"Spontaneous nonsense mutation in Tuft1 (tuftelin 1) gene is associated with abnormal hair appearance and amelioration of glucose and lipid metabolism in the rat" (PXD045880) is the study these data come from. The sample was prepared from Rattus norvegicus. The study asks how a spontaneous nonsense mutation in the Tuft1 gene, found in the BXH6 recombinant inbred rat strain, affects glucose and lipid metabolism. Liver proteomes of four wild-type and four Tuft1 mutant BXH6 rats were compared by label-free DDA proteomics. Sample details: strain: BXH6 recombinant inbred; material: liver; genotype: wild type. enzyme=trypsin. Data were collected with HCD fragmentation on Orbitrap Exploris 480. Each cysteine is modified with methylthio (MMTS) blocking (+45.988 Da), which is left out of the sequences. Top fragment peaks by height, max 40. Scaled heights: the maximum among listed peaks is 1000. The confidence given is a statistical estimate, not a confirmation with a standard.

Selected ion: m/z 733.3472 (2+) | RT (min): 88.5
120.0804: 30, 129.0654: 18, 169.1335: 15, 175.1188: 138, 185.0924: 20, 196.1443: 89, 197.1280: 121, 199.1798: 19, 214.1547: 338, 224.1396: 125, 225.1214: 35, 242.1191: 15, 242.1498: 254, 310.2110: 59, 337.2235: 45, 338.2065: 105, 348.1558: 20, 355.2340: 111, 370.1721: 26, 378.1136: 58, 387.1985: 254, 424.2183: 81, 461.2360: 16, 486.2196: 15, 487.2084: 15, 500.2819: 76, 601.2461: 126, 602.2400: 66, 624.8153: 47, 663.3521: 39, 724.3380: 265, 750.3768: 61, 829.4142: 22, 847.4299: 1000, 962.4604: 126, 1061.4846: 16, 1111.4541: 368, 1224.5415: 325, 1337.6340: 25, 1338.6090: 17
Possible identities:
1. QLICDPSYIPDR (0.99)
Modifications: only the fixed ones
Monoisotopic mass: 1464.6741 Da
Precursor error: +3.9 ppm
Matched intensity: 89%
Bonds covered: 10 of 11
Ions assigned: 175.1188 y1 | 387.1985 y3 | 500.2819 y4 | 663.3521 y5 | 750.3768 y6 | 847.4299 y7 | 424.2183 y7^2 | 962.4604 y8 | 1111.4541 y9 | 1224.5415 y10 | 1337.6340 y11 | 242.1498 b2 | 355.2340 b3 | 370.1721 y3-NH3 | 829.4142 y7-H2O | 224.1396 b2-H2O | 225.1214 b2-NH3 | 337.2235 b3-H2O | 338.2065 b3-NH3 | 486.2196 b4-H2O | 487.2084 b4-NH3 | 601.2461 b5-H2O | 1061.4846 b9-H2O | 214.1547 a2 | 724.3380 parent-H2O^2 | 185.0924 int(PS) | 348.1558 int(PSY) | 378.1136 int(ICD) | 461.2360 int(PSYI)